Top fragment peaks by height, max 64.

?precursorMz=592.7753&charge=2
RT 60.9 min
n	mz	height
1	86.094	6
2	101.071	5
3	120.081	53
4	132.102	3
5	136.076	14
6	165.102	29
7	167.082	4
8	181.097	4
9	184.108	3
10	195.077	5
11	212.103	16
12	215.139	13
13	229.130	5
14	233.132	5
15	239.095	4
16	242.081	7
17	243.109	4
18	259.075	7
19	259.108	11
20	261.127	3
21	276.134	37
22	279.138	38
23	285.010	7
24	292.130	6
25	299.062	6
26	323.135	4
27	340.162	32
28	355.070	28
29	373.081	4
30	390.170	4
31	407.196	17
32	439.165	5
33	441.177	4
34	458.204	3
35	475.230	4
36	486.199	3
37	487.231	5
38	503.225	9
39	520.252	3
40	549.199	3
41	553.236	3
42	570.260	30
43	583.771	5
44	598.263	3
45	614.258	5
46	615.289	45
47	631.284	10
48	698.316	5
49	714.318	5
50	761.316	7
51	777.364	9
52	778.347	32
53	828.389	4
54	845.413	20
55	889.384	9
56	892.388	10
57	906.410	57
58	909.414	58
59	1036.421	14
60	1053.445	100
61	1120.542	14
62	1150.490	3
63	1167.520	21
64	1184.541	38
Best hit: FQPNQYQM(ox)L
Probability correct: 99%
Formula: C53H77N13O16S; Calculated monoisotopic mass: 1183.5332 Da; Precursor error: +2.4 ppm; Explained intensity: 78%; Cleavages seen: 6 of 8; Source protein: 5'-3' exoribonuclease 2 (XRN2, Q9H0D6); Protein positions: 904-912; Organism: Homo sapiens; Residues the ladder does not order: F1-Q2, P3-N4
Peaks accounted for: {"y1 +L": 132.102, "y2 +M(ox)": 279.138, "y3 +Q": 407.196, "y4 +Y": 570.260, "y5 +Q": 698.316, "y7 +PN": 909.414, "b2 +FQ": 276.134, "b4 +PN": 487.231, "b5 +Q": 615.289, "b6 +Y": 778.347, "b7 +Q": 906.410, "b8 +M(ox)": 1053.445, "y2-CH4SO": 215.139, "y2-H2O": 261.127, "y3-NH3": 390.170, "y4-NH3": 553.236, "y7-CH4SO": 845.413, "y7-NH3": 892.388, "b2-NH3": 259.108, "b5-NH3": 598.263, "b7-NH3": 889.384, "b8-NH3": 1036.421, "prec-H2O²⁺": 583.771, "prec": 1184.541, "int. PN-CO": 184.108, "int. PN": 212.103, "int. NQ": 243.109, "int. QY": 292.130, "int. QPN": 340.162, "int. YQM(ox)": 439.165, "int. PNQY": 503.225, "int. PNQYQ": 631.284, "immonium L/I": 86.094, "immonium Q": 101.071, "immonium F": 120.081, "immonium Y": 136.076}

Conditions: The biological source of the sample is Homo sapiens. Conditions of this sample: run type: fraction series; strain: SK-N-MC expressing HLA-A*02:01; material: cells; health: Ewing sarcoma; treatment: untreated; extract: HLA class I peptides (bb7.2 immunoprecipitation); fraction: 1. There was no protease digestion in this experiment. Data acquired on Orbitrap Fusion.